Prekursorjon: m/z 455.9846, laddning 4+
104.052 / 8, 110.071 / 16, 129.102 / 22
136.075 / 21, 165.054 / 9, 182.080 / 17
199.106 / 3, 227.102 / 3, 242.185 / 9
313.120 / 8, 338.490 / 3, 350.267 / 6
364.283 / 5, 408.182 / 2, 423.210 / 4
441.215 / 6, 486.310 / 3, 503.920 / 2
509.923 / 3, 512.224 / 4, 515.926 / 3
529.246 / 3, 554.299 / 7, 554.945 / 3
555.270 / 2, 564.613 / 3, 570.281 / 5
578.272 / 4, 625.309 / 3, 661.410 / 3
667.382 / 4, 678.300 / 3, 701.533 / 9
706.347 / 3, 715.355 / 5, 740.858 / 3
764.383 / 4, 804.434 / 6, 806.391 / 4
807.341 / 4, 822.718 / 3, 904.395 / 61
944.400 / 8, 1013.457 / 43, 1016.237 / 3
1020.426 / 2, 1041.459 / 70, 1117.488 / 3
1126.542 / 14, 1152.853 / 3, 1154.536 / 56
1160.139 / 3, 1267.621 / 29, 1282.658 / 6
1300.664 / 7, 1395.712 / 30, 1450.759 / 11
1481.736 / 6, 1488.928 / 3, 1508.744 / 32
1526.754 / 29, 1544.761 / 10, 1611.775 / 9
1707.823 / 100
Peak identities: imm. M (104.05), imm. H (110.07), imm. Y (136.08), y(1)+ (182.08), y(2)+ (313.12), b(11)+++ (423.21), y(3)+ (441.22), internal LLKM (486.31), y(4)+ (554.30), b(11)-H2O++ (625.31), y(5)+ (667.38), y(6)+ (804.43), a(10)+ (1126.54), b(10)+ (1154.54), b(11)+ (1267.62), y(12)+ (1481.74), y(14)+ (1707.82)
Plausible peptides:
1. LPEFRGAMDHLLKMY, secure, 99%
Chemical formula: C83H129N21O21S2 | Theoretical neutral mass: 1819.9113 Da | Mass error: -1.1 ppm | Explained intensity: 40% | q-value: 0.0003 | Protein match: Prostaglandin reductase-3 (PTGR3, Q24K16) | Neutral mass: 1819.909 Da | Residues whose order the peaks leave open: P2-E3, F4-D9

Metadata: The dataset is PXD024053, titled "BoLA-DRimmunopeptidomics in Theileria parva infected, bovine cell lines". The sample derives from Bos taurus. Cell lysis, BoLA-I depletion then BoLA-DR immunoaffinity capture (ILA-21), acid elution, RP-HPLC fractionation with odd/even pooling; nanoLC-MS/MS on PepMap C18, HCD top20 on Orbitrap Fusion Lumos or Q Exactive HF-X. No protease step here; the peptides were measured undigested.